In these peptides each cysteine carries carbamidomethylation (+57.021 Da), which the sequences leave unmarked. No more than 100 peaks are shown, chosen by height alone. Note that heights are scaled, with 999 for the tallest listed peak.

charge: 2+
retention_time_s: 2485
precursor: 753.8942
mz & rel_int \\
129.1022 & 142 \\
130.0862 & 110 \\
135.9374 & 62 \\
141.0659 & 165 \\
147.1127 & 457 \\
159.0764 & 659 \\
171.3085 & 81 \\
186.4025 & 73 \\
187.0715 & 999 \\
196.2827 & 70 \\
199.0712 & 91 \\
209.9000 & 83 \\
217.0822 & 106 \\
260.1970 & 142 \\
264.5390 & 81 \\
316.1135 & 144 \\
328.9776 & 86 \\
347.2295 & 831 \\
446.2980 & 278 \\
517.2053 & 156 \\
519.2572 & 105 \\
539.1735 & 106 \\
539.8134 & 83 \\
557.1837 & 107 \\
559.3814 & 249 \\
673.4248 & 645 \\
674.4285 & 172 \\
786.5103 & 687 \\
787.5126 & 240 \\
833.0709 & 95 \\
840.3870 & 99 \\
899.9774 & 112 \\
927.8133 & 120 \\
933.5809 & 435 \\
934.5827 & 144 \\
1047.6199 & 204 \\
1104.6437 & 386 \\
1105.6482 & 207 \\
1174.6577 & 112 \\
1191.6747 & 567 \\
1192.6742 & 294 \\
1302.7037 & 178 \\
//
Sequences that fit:
* GEESGNFLNLVSIK - confident, 99%
Mods: none; Elemental formula: C66H107N17O23; Calculated mass: 1505.7726 Da; Mass error: +0.8 ppm; Protein: Histidine biosynthesis bifunctional protein HisIE (hisI, A5FFX5); Location: 58-71; Taxon: Flavobacterium johnsoniae; Residues whose order the peaks leave open: G1-E2
Fragment ions:
y1-H2O+ 129.1022
y1-NH3+ 130.0862
y1+ 147.1127
a2+ 159.0764
b2+ 187.0715
ES-H2O internal 199.0712
ES internal 217.0822
y2+ 260.1970
b3+ 316.1135
y3+ 347.2295
y4+ 446.2980
b6-NH3+ 557.1837
y5+ 559.3814
y6+ 673.4248
y6+ isotope 674.4285
y7+ 786.5103
y7+ isotope 787.5126
y8+ 933.5809
y8+ isotope 934.5827
y9+ 1047.6199
y10+ 1104.6437
y10+ isotope 1105.6482
y11-NH3+ 1174.6577
y11+ 1191.6747
y11+ isotope 1192.6742
y12-H2O+ 1302.7037

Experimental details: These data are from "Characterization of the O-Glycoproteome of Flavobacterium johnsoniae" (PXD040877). Source species: Flavobacterium johnsoniae UW101. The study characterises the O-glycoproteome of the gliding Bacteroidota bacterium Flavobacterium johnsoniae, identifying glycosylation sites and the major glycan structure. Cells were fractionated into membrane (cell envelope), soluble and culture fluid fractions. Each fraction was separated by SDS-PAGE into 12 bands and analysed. Digest: trypsin. Note that the instrument was Orbitrap Fusion Lumos.